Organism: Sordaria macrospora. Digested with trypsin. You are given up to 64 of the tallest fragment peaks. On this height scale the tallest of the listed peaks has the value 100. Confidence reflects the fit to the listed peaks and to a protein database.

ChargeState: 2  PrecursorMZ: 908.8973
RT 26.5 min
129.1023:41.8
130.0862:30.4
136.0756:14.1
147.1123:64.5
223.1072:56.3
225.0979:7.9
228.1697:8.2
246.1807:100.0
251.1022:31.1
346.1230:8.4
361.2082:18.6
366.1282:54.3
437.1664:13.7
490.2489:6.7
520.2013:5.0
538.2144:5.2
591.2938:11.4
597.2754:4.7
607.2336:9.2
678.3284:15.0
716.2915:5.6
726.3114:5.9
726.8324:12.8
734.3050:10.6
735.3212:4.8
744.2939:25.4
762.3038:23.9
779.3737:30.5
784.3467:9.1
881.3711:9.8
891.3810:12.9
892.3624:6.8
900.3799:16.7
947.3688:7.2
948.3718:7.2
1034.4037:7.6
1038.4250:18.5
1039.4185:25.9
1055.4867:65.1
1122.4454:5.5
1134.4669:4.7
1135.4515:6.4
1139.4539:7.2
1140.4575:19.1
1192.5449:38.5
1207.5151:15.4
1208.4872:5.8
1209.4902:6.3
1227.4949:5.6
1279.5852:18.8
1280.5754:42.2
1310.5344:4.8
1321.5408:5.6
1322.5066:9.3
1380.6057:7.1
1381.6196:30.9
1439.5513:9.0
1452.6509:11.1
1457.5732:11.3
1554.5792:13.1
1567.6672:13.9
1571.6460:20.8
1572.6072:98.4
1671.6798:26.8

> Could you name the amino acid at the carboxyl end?
Lysine, K.

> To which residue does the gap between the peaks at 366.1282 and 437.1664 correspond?
Gap: 71.0382 | Match: alanine (A) | Residue mass: 71.0371

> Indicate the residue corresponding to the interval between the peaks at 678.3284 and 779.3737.
The two peaks differ by 101.0453; this matches threonine (T), residue mass 101.0477.

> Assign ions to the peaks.
147.1123 -> y1+; 246.1807 -> y2+; 361.2082 -> y3+; 490.2489 -> y4+; 591.2938 -> y5+; 678.3284 -> y6+; 779.3737 -> y7+; 1055.4867 -> y9+; 1192.5449 -> y10+; 1279.5852 -> y11+; 251.1022 -> b2+; 366.1282 -> b3+; 437.1664 -> b4+; 538.2144 -> b5+; 762.3038 -> b7+; 1139.4539 -> b10+; 129.1023 -> y1-H2O+; 130.0862 -> y1-NH3+; 228.1697 -> y2-H2O+; 520.2013 -> b5-H2O+; 607.2336 -> b6-H2O+; 744.2939 -> b7-H2O+; 1208.4872 -> b11-H2O+; 223.1072 -> a2+; 734.3050 -> a7+; 900.3799 -> precursor-NH3++; 225.0979 -> internal SH; 346.1230 -> internal TED; 136.0756 -> Imm-Y; 1209.4902 -> b11-H2O+ M+1

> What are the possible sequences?
- SYDATSHFETSTEDVK (99%)

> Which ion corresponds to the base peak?
For m/z 246.1807, the assignment is y2+: the last 2 residues (VK), charge 1+.

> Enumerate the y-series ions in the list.
y1, y2, y3, y4, y5, y6, y7, y9, y10 and y11.

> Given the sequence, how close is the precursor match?
The calculated m/z is 908.8972, so the error is +0.1 ppm.